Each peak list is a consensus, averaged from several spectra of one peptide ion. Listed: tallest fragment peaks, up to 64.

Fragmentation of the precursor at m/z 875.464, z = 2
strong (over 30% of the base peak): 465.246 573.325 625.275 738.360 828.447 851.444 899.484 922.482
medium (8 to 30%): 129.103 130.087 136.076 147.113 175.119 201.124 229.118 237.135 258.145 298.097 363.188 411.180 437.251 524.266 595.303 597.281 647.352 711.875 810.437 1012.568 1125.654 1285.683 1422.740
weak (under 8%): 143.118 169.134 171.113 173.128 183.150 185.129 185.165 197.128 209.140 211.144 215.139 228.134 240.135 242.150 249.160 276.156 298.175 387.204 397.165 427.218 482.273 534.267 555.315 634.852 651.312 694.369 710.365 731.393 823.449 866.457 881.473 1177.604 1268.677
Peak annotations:
147.113  y1 +K
276.156  y2 +E
363.188  y3 +S
573.325  y5 +PL
731.393  y7 +GT
828.447  y8 +P
899.484  y9 +A
1012.568  y10 +I
1125.654  y11 +L
1285.683  y12 +C[Carbamidomethyl]
1422.740  y13 +H
711.875  y13 2+
229.118  b2 +DI
465.246  b4 +VH
625.275  b5 +C[Carbamidomethyl]
738.360  b6 +L
851.444  b7 +I
922.482  b8 +A
1177.604  b11 +PGT
694.369  b13 2+ +PL
129.103  y1-H2O
130.087  y1-NH3
258.145  y2-H2O
555.315  y5-H2O
810.437  y8-H2O
881.473  y9-H2O
201.124  a2
437.251  a4
597.281  a5
710.365  a6
823.449  a7
866.457  precursor-H2O 2+
183.150  internal-PL-CO
185.129  internal-IA
209.140  internal-VH-CO
211.144  internal-PL
237.135  internal-VH
298.097  internal-HC[Carbamidomethyl]
298.175  internal-PLS
387.204  internal-C[Carbamidomethyl]LI
397.165  internal-VHC[Carbamidomethyl]
411.180  internal-HC[Carbamidomethyl]L
427.218  internal-PLSE
524.266  internal-HC[Carbamidomethyl]LI
Suggested sequence: DIVHC[Carbamidomethyl]LIAPGTPLSEK
Probability correct: 0.99
Also possible: none found
Modifications: carbamidomethylation on C5
Elemental formula: C77H128N20O24S
Theoretical neutral mass: 1748.9131 Da
Cleavages seen: 12 of 15
Protein: HTH-type transcriptional repressor RspR (rspR, P0ACM2)
Residues: 24-39
Species: Escherichia coli
Residues the ladder does not order: D1-I2, G10-T11, P12-L13

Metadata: Sample source (organism): Escherichia coli. The experiment used HCD for fragmentation.